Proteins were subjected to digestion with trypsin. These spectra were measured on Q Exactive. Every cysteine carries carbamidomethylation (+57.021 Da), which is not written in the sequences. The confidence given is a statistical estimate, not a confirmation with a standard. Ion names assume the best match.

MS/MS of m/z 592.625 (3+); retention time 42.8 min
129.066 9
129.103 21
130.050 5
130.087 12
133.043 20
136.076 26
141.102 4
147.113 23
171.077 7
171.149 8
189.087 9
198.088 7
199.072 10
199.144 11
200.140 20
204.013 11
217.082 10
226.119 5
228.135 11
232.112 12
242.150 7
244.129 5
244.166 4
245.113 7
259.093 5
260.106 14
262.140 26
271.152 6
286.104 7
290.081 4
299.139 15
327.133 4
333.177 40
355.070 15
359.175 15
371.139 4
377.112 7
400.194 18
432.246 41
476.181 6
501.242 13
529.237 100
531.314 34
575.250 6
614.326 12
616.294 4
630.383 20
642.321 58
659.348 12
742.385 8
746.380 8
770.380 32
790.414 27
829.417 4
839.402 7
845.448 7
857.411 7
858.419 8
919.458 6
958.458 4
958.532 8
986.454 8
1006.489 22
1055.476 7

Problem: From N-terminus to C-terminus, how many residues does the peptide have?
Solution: Length: 15 residues.

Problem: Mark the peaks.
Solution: 147.113: y1; 262.140: y2; 333.177: y3; 432.246: y4; 531.314: y5; 630.383: y6; 790.414: y7; 919.458: y8; 1006.489: y9; 271.152: b2; 400.194: b3; 529.237: b4; 642.321: b5; 770.380: b6; 857.411: b7; 986.454: b8; 129.103: y1-18; 130.087: y1-17; 244.129: y2-18; 245.113: y2-17; 839.402: b7-18; 501.242: a4; 614.326: a5; 742.385: a6; 829.417: a7; 958.458: a8; 171.149: internal VV-28; 189.087: internal SE-28; 199.072: internal SE-18; 199.144: internal VV; 217.082: internal SE; 232.112: internal CV-28; 242.150: internal LQ; 259.093: internal EE; 260.106: internal CV; 290.081: internal EC; 359.175: internal CVV; 377.112: internal SEC; 476.181: internal SECV; 133.043: immonium C(cam)

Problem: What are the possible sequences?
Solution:
* RNEELQSECVVVADK (secure, 99%)